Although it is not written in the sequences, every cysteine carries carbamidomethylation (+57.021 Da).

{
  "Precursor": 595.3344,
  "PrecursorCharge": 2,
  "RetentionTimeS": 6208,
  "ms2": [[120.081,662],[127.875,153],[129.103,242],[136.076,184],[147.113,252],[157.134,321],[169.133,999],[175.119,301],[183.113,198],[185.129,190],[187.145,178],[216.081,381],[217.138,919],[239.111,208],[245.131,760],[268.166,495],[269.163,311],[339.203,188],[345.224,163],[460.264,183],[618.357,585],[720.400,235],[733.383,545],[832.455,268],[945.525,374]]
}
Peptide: LMLVDALATSR - 99%
Mods: none; Theoretical neutral mass: 1188.6536 Da; Bonds covered: 5 of 10; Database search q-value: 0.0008; Protein: Penicillin-binding protein 1B (mrcB, B4EUE0); Protein positions: 513-523; Species: Proteus mirabilis; Observed mass: 1188.654 Da
Annotation: 175.119 [y1+]; 618.357 [y6+]; 733.383 [y7+]; 832.455 [y8+]; 945.525 [y9+]; 245.131 [b2+]; 217.138 [a2+]; 157.134 [internal-AL-CO]; 185.129 [internal-AL]

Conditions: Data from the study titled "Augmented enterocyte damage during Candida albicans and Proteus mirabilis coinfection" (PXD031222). The study's record names Candida albicans and Proteus mirabilis HI4320. The study asks why coinfection of enterocytes with Candida albicans and Proteus mirabilis causes more host cell damage than either microbe alone. For proteomics, P. mirabilis was grown in plain cell culture medium (KBM) or in Candida-conditioned KBM (CCM) for 5 h. Bacterial pellets (proteome) and supernatants (secretome) were analysed to compare hemolysin HpmA abundance. Enzyme used for proteolysis: trypsin. MS/MS acquired on Q Exactive HF.